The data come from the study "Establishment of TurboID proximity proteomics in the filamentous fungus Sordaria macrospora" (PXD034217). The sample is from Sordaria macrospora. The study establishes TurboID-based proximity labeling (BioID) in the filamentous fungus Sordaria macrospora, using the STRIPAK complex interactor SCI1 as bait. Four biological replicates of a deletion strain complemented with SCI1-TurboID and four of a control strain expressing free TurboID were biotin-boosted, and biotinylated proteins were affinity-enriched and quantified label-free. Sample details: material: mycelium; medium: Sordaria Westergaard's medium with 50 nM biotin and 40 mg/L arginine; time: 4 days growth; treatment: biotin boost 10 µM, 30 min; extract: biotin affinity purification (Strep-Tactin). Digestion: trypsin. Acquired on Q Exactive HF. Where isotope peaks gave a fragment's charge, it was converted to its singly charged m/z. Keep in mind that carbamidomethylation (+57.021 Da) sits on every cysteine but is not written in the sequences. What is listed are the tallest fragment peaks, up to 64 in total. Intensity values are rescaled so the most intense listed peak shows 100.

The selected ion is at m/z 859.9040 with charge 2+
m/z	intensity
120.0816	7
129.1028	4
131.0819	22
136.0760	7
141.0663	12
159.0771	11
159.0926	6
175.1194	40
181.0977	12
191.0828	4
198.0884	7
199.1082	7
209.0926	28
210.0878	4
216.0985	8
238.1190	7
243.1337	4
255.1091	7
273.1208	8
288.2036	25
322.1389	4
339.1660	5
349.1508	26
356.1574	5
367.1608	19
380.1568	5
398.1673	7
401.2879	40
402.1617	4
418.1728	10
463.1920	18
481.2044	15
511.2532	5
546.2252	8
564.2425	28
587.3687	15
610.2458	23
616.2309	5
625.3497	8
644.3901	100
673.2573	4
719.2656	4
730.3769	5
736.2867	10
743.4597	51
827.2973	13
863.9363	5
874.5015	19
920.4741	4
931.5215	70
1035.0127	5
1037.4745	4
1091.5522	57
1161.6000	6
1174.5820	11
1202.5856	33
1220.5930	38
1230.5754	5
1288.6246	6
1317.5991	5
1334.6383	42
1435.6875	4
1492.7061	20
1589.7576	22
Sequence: EPGTNT[+27.9949]CGMVGWLIR
Assignment confidence: highly likely, 90%
Mass error: +1.1 ppm | Bonds covered: 14 of 14 | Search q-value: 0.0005 | Precursor neutral mass: 1717.793 Da | Residues the ladder does not order: none
Fragment assignments:
644.3901,y5
931.5215,y8
1091.5522,y9
743.4597,y6
1334.6383,y11
401.2879,y3
175.1194,y1
1220.5930,y10
1202.5856,y10-H2O
209.0926,b2-H2O
288.2036,y2
610.2458,b6-H2O
1589.7576,y14
131.0819,internal GT-CO
1492.7061,y13
874.5015,y7
367.1608,b4-H2O
587.3687,y4
481.2044,b5-H2O
827.2973,b8-H2O
141.0663,internal GT-H2O
159.0771,internal GT
216.0985,internal TN
273.1208,internal GTN
199.1082,a2
255.1091,internal GTN-H2O
198.0884,internal TN-H2O
159.0926,imm W
1435.6875,y12
402.1617,internal GTNT[+27.9949]